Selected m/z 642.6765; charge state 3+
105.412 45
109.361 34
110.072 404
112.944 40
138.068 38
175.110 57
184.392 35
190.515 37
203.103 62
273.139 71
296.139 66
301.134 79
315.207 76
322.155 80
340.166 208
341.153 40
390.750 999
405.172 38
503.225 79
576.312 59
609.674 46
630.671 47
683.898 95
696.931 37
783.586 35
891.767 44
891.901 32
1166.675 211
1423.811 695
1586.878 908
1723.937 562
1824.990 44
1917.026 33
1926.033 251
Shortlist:
- TTHYGSLPQK[TMT6plex]SQHGR | fairly high, 90%
Modified residues: a TMT 6/10/11-plex tag on K10; Molecular formula: C80[13C]4H133N26[15N]O25; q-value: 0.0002; Protein: Myelin basic protein (Mbp, P04370); Protein positions: 196-210; Order taken from the database: S6-L7, P8-R15
What each peak is: imm(H) at 110.072; a2 at 175.110; b2 at 203.103; int. HY-CO at 273.139; int. HY at 301.134; b3-H2O at 322.155; b3 at 340.166; b4 at 503.225; y10(2+) at 683.898; y8 at 1166.675; y11 at 1423.811; y12 at 1586.878; y13 at 1723.937; y14 at 1824.990; prec at 1926.033

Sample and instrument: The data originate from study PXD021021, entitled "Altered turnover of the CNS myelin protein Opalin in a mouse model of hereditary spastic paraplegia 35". The analysed material came from Mus musculus. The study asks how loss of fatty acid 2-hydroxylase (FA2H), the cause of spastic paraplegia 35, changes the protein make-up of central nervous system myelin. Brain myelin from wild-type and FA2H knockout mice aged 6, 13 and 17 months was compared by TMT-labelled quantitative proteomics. The sample: material: brain myelin; mixed conditions: wild type and FA2H knockout at 6, 13 and 17 months. Digest: trypsin. The measurements were made on LTQ Orbitrap Velos. Charge deconvolution was applied to those fragments whose charge was readable.